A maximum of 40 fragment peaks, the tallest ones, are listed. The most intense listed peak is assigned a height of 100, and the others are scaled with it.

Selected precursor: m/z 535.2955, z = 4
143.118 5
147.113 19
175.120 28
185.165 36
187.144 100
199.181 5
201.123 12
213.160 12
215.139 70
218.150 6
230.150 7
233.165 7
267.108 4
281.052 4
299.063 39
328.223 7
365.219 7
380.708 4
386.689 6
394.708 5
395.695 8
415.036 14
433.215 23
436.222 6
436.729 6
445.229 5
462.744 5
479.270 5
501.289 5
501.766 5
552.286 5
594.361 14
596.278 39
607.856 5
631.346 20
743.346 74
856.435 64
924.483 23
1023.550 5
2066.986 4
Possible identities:
- VLEHTAHTLLVGDSATKFAK [0.99]
Formula: C96H156N26O29
Mass error: -0.1 ppm
Matched intensity: 25%
Backbone bonds with an ion: 11 of 19
Protein: N(4)-(Beta-N-acetylglucosaminyl)-L-asparaginase (AGA, A0A5F5PLI4)
Protein positions: 118-137
Precursor neutral mass: 2137.153 Da
Order taken from the database: V1-L2, E3-H4, T5-H7, G12-A15, T16-K17
Explained peaks:
143.118 5 none
147.113 19 y1
175.120 28 none
185.165 36 a2
187.144 100 none
199.181 5 none
201.123 12 y2-17
213.160 12 b2
215.139 70 none
218.150 6 y2
230.150 7 none
233.165 7 none
267.108 4 none
281.052 4 none
299.063 39 none
328.223 7 internal TLL
365.219 7 y3
380.708 4 none
386.689 6 none
394.708 5 b7(2+)
395.695 8 none
415.036 14 none
433.215 23 none
436.222 6 b8-18(2+)
436.729 6 none
445.229 5 b8(2+)
462.744 5 y9(2+)
479.270 5 b4
501.289 5 none
501.766 5 b9(2+)
552.286 5 none
594.361 14 y5
596.278 39 none
607.856 5 b11(2+)
631.346 20 none
743.346 74 none
856.435 64 none
924.483 23 y9
1023.550 5 y10
2066.986 4 none

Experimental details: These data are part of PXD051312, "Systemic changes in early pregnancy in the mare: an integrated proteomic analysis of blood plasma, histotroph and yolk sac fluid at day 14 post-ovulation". Sample source (organism): Equus caballus. The protease used was trypsin. How were the ions fragmented? By HCD.